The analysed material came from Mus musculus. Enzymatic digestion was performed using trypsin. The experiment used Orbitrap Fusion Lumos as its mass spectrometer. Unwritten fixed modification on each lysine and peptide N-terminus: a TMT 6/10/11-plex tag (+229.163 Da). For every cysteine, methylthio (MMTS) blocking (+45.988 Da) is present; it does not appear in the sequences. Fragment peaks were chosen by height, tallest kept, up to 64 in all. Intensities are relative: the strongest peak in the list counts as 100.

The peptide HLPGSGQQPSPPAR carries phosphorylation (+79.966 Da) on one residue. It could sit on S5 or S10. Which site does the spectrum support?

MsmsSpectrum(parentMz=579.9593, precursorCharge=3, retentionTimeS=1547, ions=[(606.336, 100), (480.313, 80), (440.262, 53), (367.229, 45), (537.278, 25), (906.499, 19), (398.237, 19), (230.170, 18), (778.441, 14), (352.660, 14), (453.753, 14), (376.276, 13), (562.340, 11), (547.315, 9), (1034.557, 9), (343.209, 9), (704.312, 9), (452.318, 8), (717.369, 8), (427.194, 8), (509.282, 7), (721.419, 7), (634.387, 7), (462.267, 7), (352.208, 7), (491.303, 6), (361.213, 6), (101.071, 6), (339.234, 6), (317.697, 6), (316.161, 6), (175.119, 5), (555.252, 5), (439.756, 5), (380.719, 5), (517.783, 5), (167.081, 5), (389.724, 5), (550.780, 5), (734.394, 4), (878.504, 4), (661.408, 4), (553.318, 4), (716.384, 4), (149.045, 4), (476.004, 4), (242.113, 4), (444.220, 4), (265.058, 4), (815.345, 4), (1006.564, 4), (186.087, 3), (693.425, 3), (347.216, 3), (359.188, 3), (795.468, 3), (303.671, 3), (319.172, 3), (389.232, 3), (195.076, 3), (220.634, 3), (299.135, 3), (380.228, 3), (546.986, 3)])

HLPGSGQQPS[+79.9663]PPAR, modified at S10. There is a fit between y6++ at 352.660, b6+ at 778.441 and b7+ at 906.499 and S10, and none between y6++ at 352.660, b6+ at 778.441 and b7+ at 906.499 and S5.

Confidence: high, 99%
Peaks accounted for:
175.119 → y1+
343.209 → y3+
440.262 → y4+
220.634 → y4++
704.312 → y6+
352.660 → y6++
367.229 → b1+
480.313 → b2+
634.387 → b4+
317.697 → b4++
721.419 → b5+
361.213 → b5++
778.441 → b6+
389.724 → b6++
906.499 → b7+
453.753 → b7++
1034.557 → b8+
517.783 → b8++
509.282 → y5-H3PO4+
606.336 → y6-H3PO4+
303.671 → y6-H3PO4++
734.394 → y7-H3PO4+
815.345 → y7-NH3+
352.208 → b5-H2O++
380.719 → b6-H2O++
339.234 → a1+
452.318 → a2+
693.425 → a5+
878.504 → a7+
1006.564 → a8+
186.087 → GQ internal
242.113 → PGS internal
265.058 → PS[+79.9663] internal
299.135 → PGSG internal
427.194 → PGSGQ internal
555.252 → PGSGQQ internal
101.071 → imm. Q
230.170 → whole tag